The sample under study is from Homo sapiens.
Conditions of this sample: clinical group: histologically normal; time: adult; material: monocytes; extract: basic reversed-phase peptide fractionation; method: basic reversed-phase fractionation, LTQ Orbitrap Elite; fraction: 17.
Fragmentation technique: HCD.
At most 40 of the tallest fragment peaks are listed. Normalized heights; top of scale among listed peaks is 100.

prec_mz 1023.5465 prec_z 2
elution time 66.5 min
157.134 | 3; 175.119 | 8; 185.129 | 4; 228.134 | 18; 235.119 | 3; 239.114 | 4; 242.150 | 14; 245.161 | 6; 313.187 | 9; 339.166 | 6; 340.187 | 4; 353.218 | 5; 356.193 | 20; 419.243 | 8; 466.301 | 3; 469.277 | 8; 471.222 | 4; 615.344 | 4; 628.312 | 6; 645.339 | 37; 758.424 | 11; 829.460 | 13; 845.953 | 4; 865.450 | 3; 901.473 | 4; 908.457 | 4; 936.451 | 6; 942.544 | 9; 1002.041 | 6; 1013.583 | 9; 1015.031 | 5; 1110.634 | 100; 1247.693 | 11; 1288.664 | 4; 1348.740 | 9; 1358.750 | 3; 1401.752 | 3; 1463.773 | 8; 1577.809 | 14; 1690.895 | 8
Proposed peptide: [+43.0058]-AIQLNDTHPALAIPELMR
Confidence: very strong
Formula: C89H148N26O27S | Explained intensity: 94% | Bonds covered: 14 of 17 | Organism: Homo sapiens | Measured neutral mass: 2045.078 Da | Order taken from the database: A1-I2, P14-E15, L16-M17
Peak identities: 157.134 = AL-CO internal, 175.119 = y1, 185.129 = AL internal, 228.134 = b2, 235.119 = HP internal, 239.114 = TH internal, 242.150 = IQ internal, 339.166 = b3-NH3, 340.187 = IPE internal, 353.218 = PALA internal, 356.193 = b3, 419.243 = y3, 466.301 = PALAI internal, 469.277 = b4, 471.222 = QLND internal, 615.344 = y11-H2O^2, 628.312 = y5-NH3, 645.339 = y5, 758.424 = y6, 829.460 = y7, 845.953 = y15^2, 901.473 = y16-NH3^2, 908.457 = a8, 936.451 = b8, 942.544 = y8, 1013.583 = y9, 1015.031 = precursor-NH3^2, 1110.634 = y10, 1247.693 = y11, 1288.664 = b12, 1348.740 = y12, 1401.752 = b13, 1463.773 = y13, 1577.809 = y14, 1690.895 = y15